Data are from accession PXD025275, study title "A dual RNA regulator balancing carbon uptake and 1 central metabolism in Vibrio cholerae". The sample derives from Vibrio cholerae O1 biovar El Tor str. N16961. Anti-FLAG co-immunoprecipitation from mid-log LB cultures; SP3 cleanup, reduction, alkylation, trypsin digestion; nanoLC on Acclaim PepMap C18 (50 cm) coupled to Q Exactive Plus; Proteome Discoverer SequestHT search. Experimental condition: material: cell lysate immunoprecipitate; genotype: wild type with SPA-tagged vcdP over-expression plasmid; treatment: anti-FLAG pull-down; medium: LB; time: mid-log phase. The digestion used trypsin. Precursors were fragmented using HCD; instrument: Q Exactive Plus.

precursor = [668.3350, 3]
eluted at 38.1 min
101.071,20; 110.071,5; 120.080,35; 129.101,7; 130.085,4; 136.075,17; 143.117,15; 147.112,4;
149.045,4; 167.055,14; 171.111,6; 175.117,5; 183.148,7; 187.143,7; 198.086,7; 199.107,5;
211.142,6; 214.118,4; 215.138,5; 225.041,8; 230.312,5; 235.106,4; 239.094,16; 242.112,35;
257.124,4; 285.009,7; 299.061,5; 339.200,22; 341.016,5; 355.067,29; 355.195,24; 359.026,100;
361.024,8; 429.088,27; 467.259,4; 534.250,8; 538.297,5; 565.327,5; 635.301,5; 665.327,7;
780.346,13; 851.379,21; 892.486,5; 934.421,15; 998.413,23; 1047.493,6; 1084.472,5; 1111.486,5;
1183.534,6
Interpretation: (+26)-TNIPLQQAIM(ox)ADENFQK, 80%
Interpreted peaks:
- 101.071: imm. Q
- 120.080: imm. F
- 129.101: y1-H2O
- 130.085: y1-NH3
- 147.112: y1
- 214.118: a2
- 242.112: b2
- 339.200: internal PLQ
- 355.195: b3
- 467.259: internal PLQQ
- 538.297: internal PLQQA
- 565.327: b5
- 665.327: y5
- 780.346: y6
- 851.379: y7
- 892.486: b8
- 934.421: y8-CH4SO
- 998.413: y8
- 1111.486: y9